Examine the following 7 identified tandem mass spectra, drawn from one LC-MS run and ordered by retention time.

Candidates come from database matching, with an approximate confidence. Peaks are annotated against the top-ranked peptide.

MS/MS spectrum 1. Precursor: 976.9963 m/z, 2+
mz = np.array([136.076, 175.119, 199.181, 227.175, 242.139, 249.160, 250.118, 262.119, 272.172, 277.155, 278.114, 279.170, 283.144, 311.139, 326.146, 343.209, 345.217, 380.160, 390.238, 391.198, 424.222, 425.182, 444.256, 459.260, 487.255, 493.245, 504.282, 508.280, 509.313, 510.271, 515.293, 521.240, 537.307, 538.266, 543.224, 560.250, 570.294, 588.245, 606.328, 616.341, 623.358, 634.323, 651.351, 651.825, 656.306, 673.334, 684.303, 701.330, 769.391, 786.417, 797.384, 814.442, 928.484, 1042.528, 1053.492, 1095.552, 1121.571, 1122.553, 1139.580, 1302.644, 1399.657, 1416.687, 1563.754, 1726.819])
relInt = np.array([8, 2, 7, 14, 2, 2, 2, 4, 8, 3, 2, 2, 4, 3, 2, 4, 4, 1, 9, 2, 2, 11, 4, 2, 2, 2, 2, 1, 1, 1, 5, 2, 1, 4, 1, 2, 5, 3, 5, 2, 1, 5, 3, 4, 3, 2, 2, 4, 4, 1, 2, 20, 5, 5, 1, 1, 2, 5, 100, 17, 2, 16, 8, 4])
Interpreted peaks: 175.119 = y1 +R, 272.172 = y2 +P, 343.209 = y3 +A, 444.256 = y4 +T, 515.293 = y5 +A, 616.341 = y6 +T, 814.442 = y8 +PT, 928.484 = y9 +N, 1042.528 = y10 +N, 1139.580 = y11 +P, 570.294 = y11²⁺, 1302.644 = y12 +Y, 651.825 = y12²⁺, 1416.687 = y13 +N, 1563.754 = y14 +F, 1726.819 = y15 +Y, 227.175 = b2 +IL, 390.238 = b3 +Y, 537.307 = b4 +F, 651.351 = b5 +N, 1121.571 = y11-H2O, 1122.553 = y11-NH3, 1399.657 = y13-NH3, 634.323 = b5-NH3, 797.384 = b6-NH3, 199.181 = a2, 509.313 = a4, 623.358 = a5, 249.160 = int. LY-CO, 250.118 = int. NY-CO, 262.119 = int. FN, 277.155 = int. LY, 278.114 = int. NY, 283.144 = int. YF-CO, 311.139 = int. YF, 326.146 = int. PNN, 424.222 = int. LYF, 425.182 = int. YFN, 538.266 = int. LYFN, 588.245 = int. YFNY, 136.076 = imm Y
Candidate: ILYFNYPNNPTTATAPR - high
Chemical formula: C90H133N23O26
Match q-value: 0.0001
Organism: Synechocystis sp.

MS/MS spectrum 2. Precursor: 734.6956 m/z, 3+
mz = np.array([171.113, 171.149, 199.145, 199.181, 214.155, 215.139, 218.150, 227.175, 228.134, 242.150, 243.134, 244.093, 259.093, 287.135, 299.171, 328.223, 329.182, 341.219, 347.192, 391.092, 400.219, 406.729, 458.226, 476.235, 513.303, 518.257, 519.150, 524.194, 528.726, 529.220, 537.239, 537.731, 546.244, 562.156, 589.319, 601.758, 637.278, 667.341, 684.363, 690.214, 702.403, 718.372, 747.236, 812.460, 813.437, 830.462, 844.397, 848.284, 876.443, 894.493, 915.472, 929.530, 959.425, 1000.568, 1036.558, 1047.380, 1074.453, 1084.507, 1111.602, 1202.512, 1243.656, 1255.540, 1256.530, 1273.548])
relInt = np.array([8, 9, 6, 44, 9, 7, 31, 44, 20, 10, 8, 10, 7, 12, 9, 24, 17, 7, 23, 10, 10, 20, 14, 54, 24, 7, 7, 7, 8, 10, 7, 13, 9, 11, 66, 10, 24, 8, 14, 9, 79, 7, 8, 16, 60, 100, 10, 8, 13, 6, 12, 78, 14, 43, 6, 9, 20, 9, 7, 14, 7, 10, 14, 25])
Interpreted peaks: 218.150 = y2 +AK, 347.192 = y3 +E, 476.235 = y4 +E, 589.319 = y5 +I, 702.403 = y6 +L, 830.462 = y7 +Q, 929.530 = y8 +V, 1000.568 = y9 +A, 1243.656 = y11 +DQ, 227.175 = b2 +IL, 328.223 = b3 +T, 513.303 = b5 +GQ, 684.363 = b7 +GN, 844.397 = b8 +C[+57.0215], 959.425 = b9 +D, 1074.453 = b10 +D, 1202.512 = b11 +Q, 1273.548 = b12 +A, 329.182 = y3-H2O, 458.226 = y4-H2O, 813.437 = y7-NH3, 406.729 = y7-H2O²⁺, 1111.602 = y10-NH3, 667.341 = b7-NH3, 1255.540 = b12-H2O, 1256.530 = b12-NH3, 199.181 = a2, 171.113 = int. AV, 214.155 = int. QL-CO, 215.139 = int. LT, 228.134 = int. VQ, 242.150 = int. QL, 243.134 = int. IE, 244.093 = int. DQ, 259.093 = int. EE, 287.135 = int. TGQ, 299.171 = int. QAV, 341.219 = int. VQL, 391.092 = int. C[+57.0215]DD, 400.219 = int. LTGQ, 519.150 = int. C[+57.0215]DDQ
Candidate: ILTGQGNC[+57.0215]DDQAVQLIEEAK - high
Chemical formula: C91H152N26O35S
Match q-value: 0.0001
Organism: Synechocystis sp.

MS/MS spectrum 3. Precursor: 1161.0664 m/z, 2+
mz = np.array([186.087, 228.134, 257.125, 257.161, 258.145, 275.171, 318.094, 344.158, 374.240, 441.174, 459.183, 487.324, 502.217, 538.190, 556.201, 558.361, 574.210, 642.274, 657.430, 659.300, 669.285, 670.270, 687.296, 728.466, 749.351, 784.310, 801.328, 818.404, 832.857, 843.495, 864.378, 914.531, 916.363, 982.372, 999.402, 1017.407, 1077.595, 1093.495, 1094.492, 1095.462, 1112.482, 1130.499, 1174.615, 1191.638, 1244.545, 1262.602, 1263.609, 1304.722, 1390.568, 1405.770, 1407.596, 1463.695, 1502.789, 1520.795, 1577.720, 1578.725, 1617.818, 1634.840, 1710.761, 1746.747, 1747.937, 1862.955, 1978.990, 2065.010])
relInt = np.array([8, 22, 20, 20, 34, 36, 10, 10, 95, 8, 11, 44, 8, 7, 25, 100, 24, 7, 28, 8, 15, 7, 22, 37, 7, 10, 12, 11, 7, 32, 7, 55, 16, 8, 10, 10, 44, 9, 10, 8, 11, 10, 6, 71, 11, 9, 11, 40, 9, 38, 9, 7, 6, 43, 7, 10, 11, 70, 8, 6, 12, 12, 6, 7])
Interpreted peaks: 275.171 = y2 +QK, 374.240 = y3 +V, 487.324 = y4 +I, 558.361 = y5 +A, 657.430 = y6 +V, 728.466 = y7 +A, 843.495 = y8 +D, 914.531 = y9 +A, 1077.595 = y10 +Y, 1191.638 = y11 +N, 1304.722 = y12 +L, 1405.770 = y13 +T, 1520.795 = y14 +D, 1634.840 = y15 +N, 1747.937 = y16 +L, 1862.955 = y17 +D, 2065.010 = y19 +SD, 257.125 = b3 +AGQ, 344.158 = b4 +S, 459.183 = b5 +D, 574.210 = b6 +D, 687.296 = b7 +L, 916.363 = b9 +ND, 1017.407 = b10 +T, 1130.499 = b11 +L, 1244.545 = b12 +N, 1407.596 = b13 +Y, 257.161 = y2-H2O, 258.145 = y2-NH3, 1174.615 = y11-NH3, 1502.789 = y14-H2O, 1617.818 = y15-NH3, 441.174 = b5-H2O, 556.201 = b6-H2O, 669.285 = b7-H2O, 670.270 = b7-NH3, 784.310 = b8-NH3, 999.402 = b10-H2O, 1112.482 = b11-H2O, 1390.568 = b13-NH3, 1746.747 = b17-NH3, 659.300 = a7, 186.087 = int. GQ, 228.134 = int. LN, 318.094 = int. SDD
Candidate: AGQSDDLNDTLNYADAVAIVQK - high
Chemical formula: C98H157N27O38
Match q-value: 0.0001
Organism: Synechocystis sp.

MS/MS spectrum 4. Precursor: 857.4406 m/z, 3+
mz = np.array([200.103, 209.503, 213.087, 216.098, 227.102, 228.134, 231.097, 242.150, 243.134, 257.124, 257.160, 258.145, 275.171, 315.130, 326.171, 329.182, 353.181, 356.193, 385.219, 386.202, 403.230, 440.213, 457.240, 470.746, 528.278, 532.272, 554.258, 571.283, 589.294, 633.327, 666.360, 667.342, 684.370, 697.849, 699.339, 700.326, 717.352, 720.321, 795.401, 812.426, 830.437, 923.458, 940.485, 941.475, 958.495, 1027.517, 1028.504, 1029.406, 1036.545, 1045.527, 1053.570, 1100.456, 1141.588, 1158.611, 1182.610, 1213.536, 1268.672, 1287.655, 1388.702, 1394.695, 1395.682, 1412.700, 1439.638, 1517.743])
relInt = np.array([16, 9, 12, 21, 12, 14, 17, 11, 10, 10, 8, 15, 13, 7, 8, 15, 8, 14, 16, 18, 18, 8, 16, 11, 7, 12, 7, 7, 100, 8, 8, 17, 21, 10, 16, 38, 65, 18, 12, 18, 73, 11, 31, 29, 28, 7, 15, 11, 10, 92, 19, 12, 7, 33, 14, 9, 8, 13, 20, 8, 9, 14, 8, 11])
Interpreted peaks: 275.171 = y2 +QK, 403.230 = y3 +Q, 532.272 = y4 +E, 589.294 = y5 +G, 717.352 = y6 +Q, 830.437 = y7 +L, 958.495 = y8 +Q, 1045.527 = y9 +S, 1158.611 = y10 +L, 1287.655 = y11 +E, 1388.702 = y12 +T, 1517.743 = y13 +E, 228.134 = b3 +GVA, 356.193 = b4 +Q, 457.240 = b5 +T, 571.283 = b6 +N, 684.370 = b7 +I, 812.426 = b8 +Q, 940.485 = b9 +Q, 1053.570 = b10 +L, 1182.610 = b11 +E, 1412.700 = b13 +TE, 257.160 = y2-H2O, 258.145 = y2-NH3, 385.219 = y3-H2O, 386.202 = y3-NH3, 699.339 = y6-H2O, 700.326 = y6-NH3, 941.475 = y8-NH3, 470.746 = y8-H2O²⁺, 1027.517 = y9-H2O, 1028.504 = y9-NH3, 1141.588 = y10-NH3, 440.213 = b5-NH3, 554.258 = b6-NH3, 666.360 = b7-H2O, 667.342 = b7-NH3, 795.401 = b8-NH3, 923.458 = b9-NH3, 1036.545 = b10-NH3, 1394.695 = b13-H2O, 1395.682 = b13-NH3, 200.103 = int. AQ, 213.087 = int. ET-H2O, 216.098 = int. TN, 231.097 = int. ET, 242.150 = int. IQ, 243.134 = int. LE, 257.124 = int. QQ, 315.130 = int. QGE, 329.182 = int. TNI
Candidate: GVAQTNIQQLETELSQLQGEQQK - high
Chemical formula: C107H180N32O41
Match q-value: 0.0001
Organism: Synechocystis sp.

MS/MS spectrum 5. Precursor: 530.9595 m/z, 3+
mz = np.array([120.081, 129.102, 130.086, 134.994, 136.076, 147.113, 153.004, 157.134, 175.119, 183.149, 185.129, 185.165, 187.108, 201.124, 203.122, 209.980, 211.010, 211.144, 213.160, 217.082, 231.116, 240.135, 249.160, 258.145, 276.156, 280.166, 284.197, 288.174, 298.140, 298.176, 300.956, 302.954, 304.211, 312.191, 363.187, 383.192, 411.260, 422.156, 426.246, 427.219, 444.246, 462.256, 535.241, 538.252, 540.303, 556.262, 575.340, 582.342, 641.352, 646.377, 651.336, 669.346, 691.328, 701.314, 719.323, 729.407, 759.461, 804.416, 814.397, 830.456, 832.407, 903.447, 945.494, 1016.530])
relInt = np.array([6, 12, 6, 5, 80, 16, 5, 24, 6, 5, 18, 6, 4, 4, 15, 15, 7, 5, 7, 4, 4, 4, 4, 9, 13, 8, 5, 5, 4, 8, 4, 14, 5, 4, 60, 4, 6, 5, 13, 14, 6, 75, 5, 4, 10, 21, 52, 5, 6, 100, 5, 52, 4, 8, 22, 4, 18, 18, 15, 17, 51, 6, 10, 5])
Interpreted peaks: 147.113 = y1 +K, 276.156 = y2 +E, 363.187 = y3 +S, 462.256 = y4 +V, 575.340 = y5 +I, 288.174 = y5²⁺, 646.377 = y6 +A, 759.461 = y7 +L, 211.144 = b2 +IP, 312.191 = b3 +T, 411.260 = b4 +V, 540.303 = b5 +E, 669.346 = b6 +E, 832.407 = b7 +Y, 945.494 = b8 +L, 1016.530 = b9 +A, 129.102 = y1-H2O, 130.086 = y1-NH3, 258.145 = y2-H2O, 444.246 = y4-H2O, 651.336 = b6-H2O, 814.397 = b7-H2O, 183.149 = a2, 284.197 = a3, 641.352 = a6, 804.416 = a7, 157.134 = int. LA-CO, 185.129 = int. LA, 185.165 = int. IV-CO, 187.108 = int. VS, 201.124 = int. TV, 213.160 = int. IV, 217.082 = int. SE, 280.166 = int. PTV-H2O, 298.176 = int. PTV, 422.156 = int. EEY, 427.219 = int. PTVE, 535.241 = int. EEYL, 556.262 = int. PTVEE, 719.323 = int. PTVEEY, 136.076 = imm Y
Candidate: IPTVEEYLAIVSEK - high
Chemical formula: C73H119N15O24
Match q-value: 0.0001
Organism: Synechocystis sp.

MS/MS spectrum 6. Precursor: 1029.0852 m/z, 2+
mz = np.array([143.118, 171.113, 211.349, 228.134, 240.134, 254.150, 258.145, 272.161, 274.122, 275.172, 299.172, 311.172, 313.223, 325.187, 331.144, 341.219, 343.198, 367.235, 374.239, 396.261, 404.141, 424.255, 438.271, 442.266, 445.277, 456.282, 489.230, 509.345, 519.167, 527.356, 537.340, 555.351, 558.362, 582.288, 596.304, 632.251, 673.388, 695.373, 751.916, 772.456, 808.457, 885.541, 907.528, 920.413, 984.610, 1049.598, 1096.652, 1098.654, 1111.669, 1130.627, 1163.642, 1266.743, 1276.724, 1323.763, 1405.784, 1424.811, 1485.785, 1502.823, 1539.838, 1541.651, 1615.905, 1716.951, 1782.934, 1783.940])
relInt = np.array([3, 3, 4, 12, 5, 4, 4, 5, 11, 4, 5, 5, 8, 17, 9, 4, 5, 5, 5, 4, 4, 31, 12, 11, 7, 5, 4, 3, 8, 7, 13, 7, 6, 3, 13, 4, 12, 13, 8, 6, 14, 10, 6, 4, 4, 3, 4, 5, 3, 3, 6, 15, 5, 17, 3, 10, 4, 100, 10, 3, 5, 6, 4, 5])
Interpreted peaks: 596.304 = y5, 695.373 = y6 +V, 808.457 = y7 +L, 1049.598 = y9 +QI, 1163.642 = y10 +N, 1276.724 = y11 +L, 1502.823 = y13 +PE, 751.916 = y13²⁺, 1615.905 = y14 +I, 1716.951 = y15 +T, 171.113 = b2 +VA, 228.134 = b3 +G, 341.219 = b4 +L, 442.266 = b5 +T, 555.351 = b6 +I, 1485.785 = y13-NH3, 424.255 = b5-H2O, 537.340 = b6-H2O, 143.118 = a2, 313.223 = a4, 527.356 = a6, 254.150 = int. GLT-H2O, 272.161 = int. GLT, 343.198 = int. AGLT, 582.288 = int. PELNQ
Candidate: VAGLTIPELNQILVSQYAK - high
Chemical formula: C94H157N23O28
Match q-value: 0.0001
Organism: Synechocystis sp.

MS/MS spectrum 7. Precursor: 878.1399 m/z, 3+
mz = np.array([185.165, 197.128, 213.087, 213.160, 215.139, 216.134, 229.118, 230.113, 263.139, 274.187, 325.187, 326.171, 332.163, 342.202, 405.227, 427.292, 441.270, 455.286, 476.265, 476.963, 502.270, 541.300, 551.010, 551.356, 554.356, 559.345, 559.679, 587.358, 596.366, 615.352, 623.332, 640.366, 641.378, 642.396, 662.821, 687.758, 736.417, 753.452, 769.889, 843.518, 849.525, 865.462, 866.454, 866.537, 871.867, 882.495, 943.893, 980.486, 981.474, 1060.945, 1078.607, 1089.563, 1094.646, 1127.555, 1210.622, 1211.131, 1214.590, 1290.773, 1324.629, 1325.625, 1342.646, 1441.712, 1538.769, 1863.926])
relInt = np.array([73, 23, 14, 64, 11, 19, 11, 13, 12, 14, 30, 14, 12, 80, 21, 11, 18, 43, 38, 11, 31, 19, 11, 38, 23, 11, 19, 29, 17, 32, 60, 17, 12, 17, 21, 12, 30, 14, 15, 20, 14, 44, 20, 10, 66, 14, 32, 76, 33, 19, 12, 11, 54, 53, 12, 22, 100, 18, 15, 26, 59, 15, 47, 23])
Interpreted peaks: 274.187 = y2 +VR, 405.227 = y3 +M, 476.265 = y4 +A, 623.332 = y5 +F, 736.417 = y6 +L, 865.462 = y7 +E, 980.486 = y8 +D, 1127.555 = y9 +F, 1214.590 = y10 +S, 1342.646 = y11 +Q, 1441.712 = y12 +V, 1538.769 = y13 +P, 769.889 = y13²⁺, 1863.926 = y16 +PDI, 1089.563 = y19²⁺ +VSK, 1210.622 = y21²⁺ +EI, 213.160 = b2 +IV, 342.202 = b3 +E, 455.286 = b4 +I, 554.356 = b5 +V, 866.537 = b8 +SKP, 1094.646 = b10 +DI, 1290.773 = b12 +PV, 1324.629 = y11-H2O, 1325.625 = y11-NH3, 662.821 = y11-H2O²⁺, 185.165 = a2, 427.292 = a4, 197.128 = int. PV, 213.087 = int. PD, 216.134 = int. SK, 229.118 = int. VE, 325.187 = int. PVQ, 326.171 = int. PDI, 441.270 = int. VEIV, 1211.131 = y21²⁺ isotope
Candidate: IVEIVSKPDIPVQSFDELFAMVR - high
Chemical formula: C121H194N28O35S
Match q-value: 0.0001
Organism: Synechocystis sp.

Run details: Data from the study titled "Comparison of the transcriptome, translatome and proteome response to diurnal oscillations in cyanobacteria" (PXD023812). Origin (species): Synechocystis sp. PCC 6803 substr. GT-I. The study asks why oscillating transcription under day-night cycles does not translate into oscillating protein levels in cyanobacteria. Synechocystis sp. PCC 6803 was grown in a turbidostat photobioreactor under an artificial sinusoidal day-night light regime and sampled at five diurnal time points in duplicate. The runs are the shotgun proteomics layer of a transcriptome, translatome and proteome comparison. Conditions of this sample: strain: PCC 6803 substrain GT-I; material: cells; medium: BG-11; setting: turbidostat photobioreactor, artificial day-night light regime, 7% CO2. The protease used was trypsin. Fragmentation was carried out by HCD, with Q Exactive HF as the instrument.